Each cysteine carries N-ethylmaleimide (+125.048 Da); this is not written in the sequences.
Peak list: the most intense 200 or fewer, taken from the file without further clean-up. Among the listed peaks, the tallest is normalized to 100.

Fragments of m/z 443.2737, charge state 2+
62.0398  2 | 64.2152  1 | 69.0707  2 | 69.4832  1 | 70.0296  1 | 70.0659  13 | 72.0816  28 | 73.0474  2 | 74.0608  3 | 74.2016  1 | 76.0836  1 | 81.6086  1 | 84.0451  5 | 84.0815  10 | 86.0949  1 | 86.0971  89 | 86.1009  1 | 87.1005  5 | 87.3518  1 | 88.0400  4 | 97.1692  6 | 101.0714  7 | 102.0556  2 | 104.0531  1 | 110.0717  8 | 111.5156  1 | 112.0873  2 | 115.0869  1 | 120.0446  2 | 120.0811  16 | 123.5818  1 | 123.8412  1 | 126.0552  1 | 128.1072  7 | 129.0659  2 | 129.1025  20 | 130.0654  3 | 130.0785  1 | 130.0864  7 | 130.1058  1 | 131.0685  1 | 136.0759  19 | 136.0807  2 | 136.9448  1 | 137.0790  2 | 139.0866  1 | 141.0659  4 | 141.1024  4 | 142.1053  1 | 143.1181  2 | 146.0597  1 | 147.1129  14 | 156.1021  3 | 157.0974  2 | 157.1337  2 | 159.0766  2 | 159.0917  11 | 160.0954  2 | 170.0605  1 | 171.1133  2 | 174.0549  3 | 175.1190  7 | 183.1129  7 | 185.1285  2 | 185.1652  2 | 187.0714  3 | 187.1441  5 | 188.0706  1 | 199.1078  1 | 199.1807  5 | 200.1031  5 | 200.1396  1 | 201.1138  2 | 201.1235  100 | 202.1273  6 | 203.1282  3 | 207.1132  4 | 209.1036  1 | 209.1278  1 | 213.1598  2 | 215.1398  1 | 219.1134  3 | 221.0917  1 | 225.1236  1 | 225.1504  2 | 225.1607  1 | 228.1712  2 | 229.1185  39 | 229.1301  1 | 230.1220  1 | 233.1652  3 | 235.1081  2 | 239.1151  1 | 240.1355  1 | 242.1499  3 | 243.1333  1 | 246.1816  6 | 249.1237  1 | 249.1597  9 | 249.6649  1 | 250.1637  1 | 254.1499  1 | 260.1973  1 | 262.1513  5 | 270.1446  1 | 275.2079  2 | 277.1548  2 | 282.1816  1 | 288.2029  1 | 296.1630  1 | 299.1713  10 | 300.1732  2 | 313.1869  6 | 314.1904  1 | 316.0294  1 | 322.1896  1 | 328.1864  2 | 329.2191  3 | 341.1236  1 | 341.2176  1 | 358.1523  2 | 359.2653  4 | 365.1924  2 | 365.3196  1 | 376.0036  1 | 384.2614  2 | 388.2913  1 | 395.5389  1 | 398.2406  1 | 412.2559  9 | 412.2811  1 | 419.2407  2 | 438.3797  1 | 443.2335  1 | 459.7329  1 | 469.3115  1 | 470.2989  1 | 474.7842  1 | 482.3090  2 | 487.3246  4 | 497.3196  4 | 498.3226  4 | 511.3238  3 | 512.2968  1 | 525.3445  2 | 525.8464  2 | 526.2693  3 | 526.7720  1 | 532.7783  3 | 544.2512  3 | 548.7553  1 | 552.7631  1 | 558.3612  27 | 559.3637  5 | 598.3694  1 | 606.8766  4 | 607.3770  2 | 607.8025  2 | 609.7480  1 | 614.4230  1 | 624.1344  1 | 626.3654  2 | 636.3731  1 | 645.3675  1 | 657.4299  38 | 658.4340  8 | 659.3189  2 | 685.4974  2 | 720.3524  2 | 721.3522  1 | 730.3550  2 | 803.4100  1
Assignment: DLVAQIVK (prob. 99%)
Elemental formula: C40H72N10O12
Calculated mass: 884.5331 Da
Mass error: -0.3 ppm
Share of listed intensity explained: 60%
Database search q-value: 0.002
Peak labels: 147.1129 (y1) | 246.1816 (y2) | 359.2653 (y3) | 487.3246 (y4) | 558.3612 (y5) | 657.4299 (y6) | 329.2191 (y6^2+) | 229.1185 (b2) | 328.1864 (b3) | 129.1025 (y1-H2O) | 130.0864 (y1-NH3) | 228.1712 (y2-H2O) | 469.3115 (y4-H2O) | 470.2989 (y4-NH3) | 88.0400 (a1) | 201.1235 (a2) | 143.1181 (int. VA-CO) | 171.1133 (int. VA) | 185.1652 (int. LV-CO) | 200.1031 (int. AQ) | 213.1598 (int. LV) | 242.1499 (int. QI) | 299.1713 (int. VAQ) | 313.1869 (int. AQI) | 341.2176 (int. QIV) | 412.2559 (int. LVAQ) | 72.0816 (immonium V) | 84.0451 (immonium Q-NH3) | 84.0815 (immonium K-NH3) | 86.0971 (immonium L/I) | 101.0714 (immonium Q) | 87.1005 (immonium L/I isotope) | 202.1273 (a2 isotope) | 230.1220 (b2 isotope) | 300.1732 (int. VAQ isotope) | 314.1904 (int. AQI isotope) | 559.3637 (y5 isotope) | 658.4340 (y6 isotope)

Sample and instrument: The sample comes from Drosophila melanogaster. Sample conditions: strain: S2R+; material: cells; genotype: control knockdown (lacZ dsRNA). The peptides result from digestion with trypsin. Note that the data were acquired on Q Exactive Plus with HCD fragmentation.